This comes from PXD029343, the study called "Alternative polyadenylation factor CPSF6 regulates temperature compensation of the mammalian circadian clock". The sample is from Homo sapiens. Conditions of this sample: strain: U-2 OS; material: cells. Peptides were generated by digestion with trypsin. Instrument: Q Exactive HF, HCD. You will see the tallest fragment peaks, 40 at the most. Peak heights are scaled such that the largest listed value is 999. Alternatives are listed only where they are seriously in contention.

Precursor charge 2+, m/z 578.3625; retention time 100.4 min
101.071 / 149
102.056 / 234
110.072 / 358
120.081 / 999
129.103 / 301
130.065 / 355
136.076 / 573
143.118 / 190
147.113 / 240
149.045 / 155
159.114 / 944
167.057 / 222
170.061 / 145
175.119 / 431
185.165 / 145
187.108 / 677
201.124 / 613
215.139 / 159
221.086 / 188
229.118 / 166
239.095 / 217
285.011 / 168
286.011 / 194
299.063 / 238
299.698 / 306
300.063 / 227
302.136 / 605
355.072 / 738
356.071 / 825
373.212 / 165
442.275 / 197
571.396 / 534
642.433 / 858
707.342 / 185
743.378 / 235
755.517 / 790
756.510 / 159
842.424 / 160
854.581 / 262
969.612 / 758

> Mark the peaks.
175.119 [y1 +R], 571.396 [y5], 642.433 [y6 +A], 755.517 [y7 +L], 854.581 [y8 +V], 969.612 [y9 +D], 187.108 [b2 +SV], 302.136 [b3 +D], 159.114 [a2]

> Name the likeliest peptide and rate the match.
SVDVLAGLLLR
Match probability: 99%

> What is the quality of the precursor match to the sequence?
The theoretical m/z is 578.3584, which gives an error of +7.0 ppm.

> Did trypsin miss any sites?
None present.

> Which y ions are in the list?
y1, y5, y6, y7, y8 and y9.

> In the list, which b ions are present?
b2 and b3.